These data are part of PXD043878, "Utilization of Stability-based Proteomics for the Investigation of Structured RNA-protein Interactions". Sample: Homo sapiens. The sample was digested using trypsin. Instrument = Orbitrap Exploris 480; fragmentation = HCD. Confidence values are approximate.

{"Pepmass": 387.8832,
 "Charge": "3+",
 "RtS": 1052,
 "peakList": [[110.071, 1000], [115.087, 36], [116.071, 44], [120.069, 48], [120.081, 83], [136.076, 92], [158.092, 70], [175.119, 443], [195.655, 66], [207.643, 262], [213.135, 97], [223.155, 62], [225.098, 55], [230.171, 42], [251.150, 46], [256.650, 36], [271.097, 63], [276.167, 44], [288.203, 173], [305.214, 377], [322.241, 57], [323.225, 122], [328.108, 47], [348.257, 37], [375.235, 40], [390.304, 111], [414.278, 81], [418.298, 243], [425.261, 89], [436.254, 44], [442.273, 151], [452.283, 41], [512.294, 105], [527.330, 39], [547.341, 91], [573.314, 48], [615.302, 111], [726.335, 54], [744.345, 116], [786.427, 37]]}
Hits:
- [TMTpro]-IECSHIR	0.99
Modified residues: a TMTpro tag on the N-terminus | Monoisotopic mass: 1160.6297 Da | Intensity explained: 69% | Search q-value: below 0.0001 | Source protein: Nucleolar protein 16 (NOP16, Q9Y3C1) | Location: 34-40 | Protein's organism: Homo sapiens | Measured neutral mass: 1160.628 Da | Order not fixed by the main ion series: none
What each peak is:
110.07,imm(H)
175.12,y1
305.21,intact tag
418.30,b1
288.20,y2
744.35,y6
390.30,a1
615.30,y5
512.29,y4
213.14,y3 2+
547.34,b2
425.26,y3
158.09,y1-NH3
223.16,internal-HI-CO
225.10,internal-SH
726.34,y6-H2O
328.11,internal-CSH
251.15,internal-HI
256.65,y4 2+